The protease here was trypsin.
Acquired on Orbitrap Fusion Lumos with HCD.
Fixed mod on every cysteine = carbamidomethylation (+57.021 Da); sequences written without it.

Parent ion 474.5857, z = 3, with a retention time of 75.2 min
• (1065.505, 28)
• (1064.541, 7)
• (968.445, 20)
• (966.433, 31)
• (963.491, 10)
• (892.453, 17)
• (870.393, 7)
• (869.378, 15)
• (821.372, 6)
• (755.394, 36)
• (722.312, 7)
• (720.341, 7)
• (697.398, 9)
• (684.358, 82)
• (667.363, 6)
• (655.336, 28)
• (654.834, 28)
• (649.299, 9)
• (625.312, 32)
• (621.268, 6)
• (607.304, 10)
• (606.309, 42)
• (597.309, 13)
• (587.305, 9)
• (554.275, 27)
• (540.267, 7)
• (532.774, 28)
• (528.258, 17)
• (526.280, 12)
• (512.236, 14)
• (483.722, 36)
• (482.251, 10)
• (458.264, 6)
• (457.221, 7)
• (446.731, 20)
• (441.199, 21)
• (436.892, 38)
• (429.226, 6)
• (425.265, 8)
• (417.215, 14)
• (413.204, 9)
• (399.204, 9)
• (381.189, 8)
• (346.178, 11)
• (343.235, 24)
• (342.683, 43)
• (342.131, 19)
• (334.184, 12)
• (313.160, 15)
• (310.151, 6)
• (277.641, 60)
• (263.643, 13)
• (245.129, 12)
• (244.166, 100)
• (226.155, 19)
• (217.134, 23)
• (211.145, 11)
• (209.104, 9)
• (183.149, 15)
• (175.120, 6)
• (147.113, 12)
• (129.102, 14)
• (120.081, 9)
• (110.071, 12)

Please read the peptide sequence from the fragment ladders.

Neutral mass 1420.735 Da (precursor m/z 474.5857, 3+).

y series, C-terminal end first, starting from the mass of water plus a proton (19.018):
y1 147.113: +128.095 = K
y2 244.166: +97.053 = P
y3 343.235: +99.069 = V
y4 458.264: +115.029 = D
y5 587.305: +129.041 = E
y6 684.358: +97.053 = P
y7 755.394: +71.036 = A
y8 892.453: +137.059 = H
y9 963.491: +71.038 = A
y10 1064.541: +101.050 = T
End of the y ladder to MH+: 357.20 = an unassigned stretch

Reading from the N-terminal end, the b series starts at a proton (1.007):
b2 211.145: +210.138 = a gap that fits L/I + P (order open)
b 667.363: +456.218 = an unassigned stretch

b 211.145 plus y 1064.541 differs from the neutral mass plus two protons by 147.06 = F

These singly charged ions give only part of the sequence: <gap 210.138>FTAHAPEDVPK.

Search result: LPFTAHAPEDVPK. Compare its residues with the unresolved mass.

- LP: calculated 210.137, observed 210.138
Whole peptide: calculated 1420.735 Da, measured 1420.735.

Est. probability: 99%
Matched peaks: {"147.113": "y1", "244.166": "y2", "343.235": "y3", "458.264": "y4", "587.305": "y5", "684.358": "y6", "342.683": "y6²⁺", "755.394": "y7", "892.453": "y8", "446.731": "y8²⁺", "963.491": "y9", "482.251": "y9²⁺", "1064.541": "y10", "532.774": "y10²⁺", "606.309": "y11²⁺", "654.834": "y12²⁺", "436.892": "y12³⁺", "211.145": "b2", "667.363": "b6", "334.184": "b6²⁺", "540.267": "b10²⁺", "129.102": "y1-H2O", "226.155": "y2-H2O", "597.309": "y11-H2O²⁺", "183.149": "a2", "209.104": "AH internal", "217.134": "PF-CO internal", "245.129": "PF internal", "310.151": "TAH internal", "342.131": "PED internal", "346.178": "PFT internal", "381.189": "TAHA internal", "417.215": "PFTA internal", "441.199": "PEDV internal", "457.221": "FTAH internal", "554.275": "PFTAH internal", "625.312": "PFTAHA internal", "110.071": "imm H", "120.081": "imm F", "655.336": "y12²⁺+i"}